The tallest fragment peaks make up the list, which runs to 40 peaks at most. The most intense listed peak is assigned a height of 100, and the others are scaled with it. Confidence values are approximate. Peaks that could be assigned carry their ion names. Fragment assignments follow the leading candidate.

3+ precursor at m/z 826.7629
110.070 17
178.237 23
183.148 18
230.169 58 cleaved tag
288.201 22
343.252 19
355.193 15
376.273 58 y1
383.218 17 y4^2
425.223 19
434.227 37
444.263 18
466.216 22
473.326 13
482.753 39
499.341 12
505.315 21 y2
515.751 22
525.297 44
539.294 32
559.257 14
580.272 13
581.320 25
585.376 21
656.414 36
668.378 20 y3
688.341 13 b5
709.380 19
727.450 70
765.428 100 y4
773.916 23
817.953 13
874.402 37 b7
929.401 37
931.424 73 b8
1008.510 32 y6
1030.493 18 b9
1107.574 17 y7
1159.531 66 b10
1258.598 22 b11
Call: (tmt)-NETGGGEGVEVLVNEPYEK(tmt)
Confidence: high
Alternatives: -
Modifications: a TMT 6/10/11-plex tag on the N-terminus and a TMT 6/10/11-plex tag on K19 | Monoisotopic mass: 2477.2691 Da | Matched intensity: 46% | Protein match: Phosphatidylinositol transfer protein alpha isoform (PITPNA, A0ABI8ALP5) | Taxon: Felis catus | Precursor neutral mass: 2477.267 Da

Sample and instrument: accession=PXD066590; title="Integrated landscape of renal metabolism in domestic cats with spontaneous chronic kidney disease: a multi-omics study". Biological source: Felis catus. The protease here was trypsin. Source instrument: Orbitrap Fusion Lumos.